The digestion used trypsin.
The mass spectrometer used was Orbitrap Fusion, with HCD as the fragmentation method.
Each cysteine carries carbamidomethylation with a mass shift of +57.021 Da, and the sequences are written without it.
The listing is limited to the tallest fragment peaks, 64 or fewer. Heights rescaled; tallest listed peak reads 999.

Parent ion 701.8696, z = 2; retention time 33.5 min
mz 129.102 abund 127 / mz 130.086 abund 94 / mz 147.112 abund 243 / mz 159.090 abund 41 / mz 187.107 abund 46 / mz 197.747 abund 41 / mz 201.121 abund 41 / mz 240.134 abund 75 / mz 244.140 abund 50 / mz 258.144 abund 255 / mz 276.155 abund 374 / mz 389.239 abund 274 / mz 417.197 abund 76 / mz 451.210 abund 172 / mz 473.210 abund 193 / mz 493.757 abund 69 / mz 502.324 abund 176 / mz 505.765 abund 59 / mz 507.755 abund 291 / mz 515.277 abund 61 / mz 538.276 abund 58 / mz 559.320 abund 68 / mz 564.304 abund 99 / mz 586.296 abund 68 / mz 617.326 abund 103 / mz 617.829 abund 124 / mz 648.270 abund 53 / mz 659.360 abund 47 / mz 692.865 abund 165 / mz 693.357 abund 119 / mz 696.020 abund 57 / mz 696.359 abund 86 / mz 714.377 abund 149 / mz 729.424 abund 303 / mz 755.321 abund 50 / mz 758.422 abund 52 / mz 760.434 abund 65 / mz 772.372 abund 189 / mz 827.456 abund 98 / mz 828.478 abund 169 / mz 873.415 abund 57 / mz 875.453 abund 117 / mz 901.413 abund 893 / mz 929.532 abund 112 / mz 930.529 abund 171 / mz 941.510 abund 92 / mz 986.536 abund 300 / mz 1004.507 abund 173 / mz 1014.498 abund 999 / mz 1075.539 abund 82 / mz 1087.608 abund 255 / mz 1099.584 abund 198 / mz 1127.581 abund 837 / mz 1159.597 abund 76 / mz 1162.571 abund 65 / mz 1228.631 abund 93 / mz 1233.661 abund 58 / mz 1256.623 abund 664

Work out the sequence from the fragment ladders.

A precursor at m/z 701.8696 with charge 2+ means a neutral mass of 1401.725 Da.

Reading from the C-terminal end, the y series starts at water plus a proton (19.018):
y1 147.112: +128.094 = K
y2 276.155: +129.043 = E
y3 389.239: +113.084 = L/I
y4 502.324: +113.085 = L/I
y 930.529: +428.205 = an unread stretch
y 1159.597: +229.068 = a gap that could be D + N
Last y ion to MH+: 243.13 = a gap that could be D + K, or R + S

The b-ion series, read from the N-terminus, with a start of 1.007 (one proton):
b2 244.140: +243.133 = a gap that could be D + K, or R + S
b4 473.210: +229.070 = a gap that could be D + N
b5 586.296: +113.086 = L/I
b6 772.372: +186.076 = W
b7 901.413: +129.041 = E
b8 1014.498: +113.085 = L/I
b9 1127.581: +113.083 = L/I
b10 1256.623: +129.042 = E
What is left from the last b ion to MH+ less water: 128.10 = K

So far the sequence reads [gap 243.133][gap 229.070]LWELLEK, with masses in place of the unread parts. Any L could be I.

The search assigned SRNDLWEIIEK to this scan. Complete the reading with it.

- SR: calculated 243.133, observed 243.133
- ND: calculated 229.070, observed 229.070
Calculated mass 1401.725 Da; observed 1401.725 Da.

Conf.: 0.99
Peak identities:
y_1: 147.112
y_2: 276.155
y_3: 389.239
y_4: 502.324
y_7: 930.529
y_9: 1159.597
b_2: 244.140
b_4: 473.210
b_5: 586.296
b_6: 772.372
b_7: 901.413
b_7++: 451.210
b_8: 1014.498
b_8++: 507.755
b_9: 1127.581
b_10: 1256.623
y_1-H2O: 129.102
y_1-NH3: 130.086
y_2-H2O: 258.144
a_7: 873.415
a_9: 1099.584
a_10: 1228.631
p-H2O++: 692.865
p-NH3++: 693.357
immonium W: 159.090